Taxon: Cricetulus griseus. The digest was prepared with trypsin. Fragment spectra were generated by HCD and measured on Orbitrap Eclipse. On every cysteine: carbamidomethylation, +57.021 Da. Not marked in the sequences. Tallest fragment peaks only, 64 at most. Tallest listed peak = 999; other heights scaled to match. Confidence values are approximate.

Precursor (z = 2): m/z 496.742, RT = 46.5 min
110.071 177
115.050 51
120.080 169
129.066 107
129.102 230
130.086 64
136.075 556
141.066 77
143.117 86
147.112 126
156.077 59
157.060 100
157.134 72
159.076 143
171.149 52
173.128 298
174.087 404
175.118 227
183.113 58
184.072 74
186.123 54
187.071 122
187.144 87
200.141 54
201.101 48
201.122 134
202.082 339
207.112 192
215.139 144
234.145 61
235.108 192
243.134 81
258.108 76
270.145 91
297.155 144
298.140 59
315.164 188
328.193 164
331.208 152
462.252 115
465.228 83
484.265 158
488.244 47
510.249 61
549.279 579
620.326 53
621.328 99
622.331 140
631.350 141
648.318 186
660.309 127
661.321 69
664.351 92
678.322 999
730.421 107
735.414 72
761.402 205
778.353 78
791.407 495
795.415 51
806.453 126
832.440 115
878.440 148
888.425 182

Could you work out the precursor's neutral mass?
Subtract 1.00728 from the m/z and multiply the result by 2: 991.469 Da.

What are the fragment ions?
internal SL-CO 173.128, a2 174.087, y1 175.118, internal SL-H2O 183.113, b2-H2O 184.072, internal SL 201.122, b2 202.082, internal LE-CO 215.139, internal LE 243.134, b3-H2O 297.155, b3-NH3 298.140, b3 315.164, y3 331.208, y4 462.252, y5 549.279, y6-H2O 660.309, y6 678.322, y7 791.407, y8 878.440

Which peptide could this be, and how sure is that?
NSLESMGVR, 99%

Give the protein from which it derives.
Proteasome adapter and scaffold protein ECM29 (Ecpas, A0A9J7JAL6), residues 1665 to 1673.